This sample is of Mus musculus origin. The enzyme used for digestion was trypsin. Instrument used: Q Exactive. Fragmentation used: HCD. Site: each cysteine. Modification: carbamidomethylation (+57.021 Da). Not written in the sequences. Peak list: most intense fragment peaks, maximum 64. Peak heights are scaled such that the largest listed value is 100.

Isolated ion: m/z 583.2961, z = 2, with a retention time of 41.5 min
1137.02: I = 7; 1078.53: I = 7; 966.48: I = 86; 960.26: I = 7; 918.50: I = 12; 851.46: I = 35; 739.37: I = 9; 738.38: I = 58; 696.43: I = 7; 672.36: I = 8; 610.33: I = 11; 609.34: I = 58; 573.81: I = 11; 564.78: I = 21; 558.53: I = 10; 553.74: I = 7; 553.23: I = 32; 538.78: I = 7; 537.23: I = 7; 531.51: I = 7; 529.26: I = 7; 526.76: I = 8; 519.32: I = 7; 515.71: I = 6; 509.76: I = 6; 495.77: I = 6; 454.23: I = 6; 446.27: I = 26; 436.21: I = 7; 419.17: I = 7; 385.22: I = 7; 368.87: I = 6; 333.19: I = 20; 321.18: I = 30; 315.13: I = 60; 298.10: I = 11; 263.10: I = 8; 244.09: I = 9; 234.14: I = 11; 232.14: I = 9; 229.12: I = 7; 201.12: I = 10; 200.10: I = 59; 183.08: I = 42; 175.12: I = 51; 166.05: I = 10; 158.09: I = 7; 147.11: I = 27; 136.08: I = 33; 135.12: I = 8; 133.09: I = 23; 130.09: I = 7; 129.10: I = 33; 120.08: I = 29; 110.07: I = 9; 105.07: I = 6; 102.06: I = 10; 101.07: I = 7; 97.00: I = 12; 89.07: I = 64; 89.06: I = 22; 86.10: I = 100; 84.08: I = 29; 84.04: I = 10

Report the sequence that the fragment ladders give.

Precursor record: m/z 583.2961 | charge 2+ | neutral mass 1164.578 Da.

The y-ion series, read from the C-terminus, with a start of 19.018 (water plus a proton):
y1 175.12: +156.10 = R
y2 232.14: +57.02 = G
y3 333.19: +101.05 = T
y4 446.27: +113.08 = L/I
y5 609.34: +163.07 = Y
y6 738.38: +129.04 = E
y7 851.46: +113.08 = L/I
y8 966.48: +115.02 = D
From the final y ion to the whole peptide (MH+): 199.10 = a gap consistent with A + Q

b series from the N-terminal end, starting value H+ (1.007):
b2 200.10: +199.09 = a gap consistent with A + Q
b3 315.13: +115.03 = D

These steps get as far as [199.09]DLEYLTGR, leaving the gaps open. L is written for L/I.

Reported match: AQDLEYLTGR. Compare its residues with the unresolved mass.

The gap of 199.09 is AQ, calculated 199.096.
Whole peptide: calculated 1164.578 Da, measured 1164.578.

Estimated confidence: 0.99
Assignments: 84.04 -> E-H2O immonium, 86.10 -> L/I immonium, 101.07 -> Q immonium, 102.06 -> E immonium, 136.08 -> Y immonium, 158.09 -> y1-NH3, 175.12 -> y1, 183.08 -> b2-NH3, 200.10 -> b2, 232.14 -> y2, 244.09 -> int(QD), 298.10 -> b3-NH3, 315.13 -> b3, 333.19 -> y3, 446.27 -> y4, 538.78 -> y9-H2O++, 609.34 -> y5, 738.38 -> y6, 851.46 -> y7, 966.48 -> y8